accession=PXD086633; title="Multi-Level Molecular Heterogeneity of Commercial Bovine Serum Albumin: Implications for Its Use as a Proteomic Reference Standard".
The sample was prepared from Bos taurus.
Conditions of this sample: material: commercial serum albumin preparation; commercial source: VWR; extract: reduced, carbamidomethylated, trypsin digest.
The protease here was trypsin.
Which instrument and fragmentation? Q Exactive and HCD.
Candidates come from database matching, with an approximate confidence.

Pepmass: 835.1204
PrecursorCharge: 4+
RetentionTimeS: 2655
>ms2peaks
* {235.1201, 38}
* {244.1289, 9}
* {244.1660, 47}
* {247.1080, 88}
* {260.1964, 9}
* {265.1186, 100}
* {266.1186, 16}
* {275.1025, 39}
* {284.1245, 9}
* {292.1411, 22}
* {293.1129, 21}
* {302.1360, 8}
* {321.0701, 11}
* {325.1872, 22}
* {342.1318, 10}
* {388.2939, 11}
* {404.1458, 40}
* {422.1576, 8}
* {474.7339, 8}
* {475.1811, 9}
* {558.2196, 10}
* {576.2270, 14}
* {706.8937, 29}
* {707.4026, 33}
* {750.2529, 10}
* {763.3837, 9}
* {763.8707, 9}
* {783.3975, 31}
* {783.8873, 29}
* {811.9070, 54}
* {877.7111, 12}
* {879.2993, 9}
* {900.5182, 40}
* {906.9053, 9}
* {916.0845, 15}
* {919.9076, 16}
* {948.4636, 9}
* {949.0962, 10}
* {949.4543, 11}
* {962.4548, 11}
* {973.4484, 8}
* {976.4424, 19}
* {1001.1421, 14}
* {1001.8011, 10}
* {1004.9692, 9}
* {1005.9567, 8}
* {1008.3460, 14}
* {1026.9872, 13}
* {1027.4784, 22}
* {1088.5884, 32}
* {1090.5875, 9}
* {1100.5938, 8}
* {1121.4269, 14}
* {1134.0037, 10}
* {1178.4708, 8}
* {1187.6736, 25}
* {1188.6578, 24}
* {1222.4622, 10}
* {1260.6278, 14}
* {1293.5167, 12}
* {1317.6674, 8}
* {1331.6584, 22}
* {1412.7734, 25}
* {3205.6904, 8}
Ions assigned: 260.20 y2 +LK, 388.29 y3 +K, 1100.59 y9, 1260.63 y10 +C[+57.0215], 1331.66 y11 +A, 783.40 y13++ +PH, 1026.99 y17++, 877.71 y21+++, 949.10 y23+++ +TL, 293.11 b2 +EY, 422.16 b3 +E, 275.10 b2-H2O, 404.15 b3-H2O, 475.18 b4-H2O, 576.23 b5-H2O, 265.12 a2, 284.12 internal EAT-H2O, 302.14 internal EAT
Putative peptide: EYEATLEEC[+57.0215]C[+57.0215]AK[+58.0055]DDPHAC[+57.0215]YSTVFDKLK (prob. 35%); else other (prob. 65%)
Neutral mass: 3336.452 Da